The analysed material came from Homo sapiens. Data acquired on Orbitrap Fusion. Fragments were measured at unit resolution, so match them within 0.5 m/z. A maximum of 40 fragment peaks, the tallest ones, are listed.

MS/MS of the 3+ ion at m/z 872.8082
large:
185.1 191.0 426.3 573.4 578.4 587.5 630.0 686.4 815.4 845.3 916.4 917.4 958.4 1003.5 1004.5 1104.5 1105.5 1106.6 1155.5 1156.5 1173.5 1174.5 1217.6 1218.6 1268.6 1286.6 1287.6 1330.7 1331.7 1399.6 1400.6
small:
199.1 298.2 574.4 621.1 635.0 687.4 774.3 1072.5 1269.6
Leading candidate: FASTMVHALNTILLTSTELFQLR[Label:13C(6)15N(4)] (99%)
Formula: C112[13C]6H192N26[15N]4O34S
Calculated monoisotopic mass: 2615.4021 Da
Mass error: +0.3 ppm
Explained intensity: 90%
Bonds covered: 16 of 22
From protein: Protein VAC14 homolog (VAC14, Q08AM6)
Location: 581-603
Taxon: Homo sapiens
Order not fixed by the main ion series: F1-H7
Ion assignments: y1 (185.1); a2 (191.0); y2 (298.2); y3 (426.3); y4 (573.4); y4 M+1 (574.4); b11-H2O^2 (578.4); b11^2 (587.5); b12-H2O^2 (635.0); y5 (686.4); y5 M+1 (687.4); b7 (774.3); y6 (815.4); b8 (845.3); y7 (916.4); y7 M+1 (917.4); b9 (958.4); y8 (1003.5); y8 M+1 (1004.5); b10 (1072.5); y9 (1104.5); b11-H2O (1155.5); b11-H2O M+1 (1156.5); b11 (1173.5); b11 M+1 (1174.5); y10 (1217.6); y10 M+1 (1218.6); b12-H2O (1268.6); b12-H2O M+1 (1269.6); b12 (1286.6); b12 M+1 (1287.6); y11 (1330.7); y11 M+1 (1331.7); b13 (1399.6); b13 M+1 (1400.6)